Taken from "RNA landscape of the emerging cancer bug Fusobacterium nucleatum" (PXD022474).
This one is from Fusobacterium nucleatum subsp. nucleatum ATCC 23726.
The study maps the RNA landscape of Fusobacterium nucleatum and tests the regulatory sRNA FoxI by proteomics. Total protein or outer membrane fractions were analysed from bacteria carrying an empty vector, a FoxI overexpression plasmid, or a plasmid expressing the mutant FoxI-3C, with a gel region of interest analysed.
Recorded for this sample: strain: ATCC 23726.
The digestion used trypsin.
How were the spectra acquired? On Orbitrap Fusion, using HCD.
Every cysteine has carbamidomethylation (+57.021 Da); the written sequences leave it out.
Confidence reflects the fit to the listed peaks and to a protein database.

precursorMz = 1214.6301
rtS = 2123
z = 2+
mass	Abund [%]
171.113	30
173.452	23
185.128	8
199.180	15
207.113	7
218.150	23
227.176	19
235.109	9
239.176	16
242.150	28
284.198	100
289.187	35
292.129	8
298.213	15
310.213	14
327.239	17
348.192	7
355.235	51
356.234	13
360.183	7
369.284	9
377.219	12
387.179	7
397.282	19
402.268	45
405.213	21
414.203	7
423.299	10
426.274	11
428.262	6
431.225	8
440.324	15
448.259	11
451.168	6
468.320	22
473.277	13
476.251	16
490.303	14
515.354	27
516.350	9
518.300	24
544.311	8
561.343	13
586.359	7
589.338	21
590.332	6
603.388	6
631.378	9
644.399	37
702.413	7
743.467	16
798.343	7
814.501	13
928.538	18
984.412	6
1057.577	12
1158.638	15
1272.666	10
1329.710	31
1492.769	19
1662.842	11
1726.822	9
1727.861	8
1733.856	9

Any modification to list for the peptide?
Yes, report oxidation on M9.

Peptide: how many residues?
Its length is 23 residues.

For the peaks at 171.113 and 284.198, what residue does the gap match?
Taking the difference yields 113.085, in agreement with leucine or isoleucine (L/I), residue mass 113.084.

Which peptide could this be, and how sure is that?
* GILIAYASM(ox)YGNTENAVEILAAK [0.99]

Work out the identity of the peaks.
171.113 (b2) | 185.128 (int. IA) | 199.180 (int. IL-CO) | 207.113 (int. AY-CO) | 218.150 (y2) | 227.176 (int. IL) | 235.109 (int. AY) | 284.198 (b3) | 289.187 (y3) | 298.213 (int. LIA) | 348.192 (int. IAY) | 369.284 (a4) | 397.282 (b4) | 402.268 (y4) | 440.324 (a5) | 468.320 (b5) | 515.354 (y5) | 603.388 (a6) | 631.378 (b6) | 644.399 (y6) | 702.413 (b7) | 743.467 (y7) | 814.501 (y8) | 928.538 (y9) | 1057.577 (y10) | 1158.638 (y11) | 1272.666 (y12) | 1329.710 (y13) | 1492.769 (y14) | 1662.842 (y16-CH4SO) | 1726.822 (y16)

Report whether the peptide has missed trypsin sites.
None present.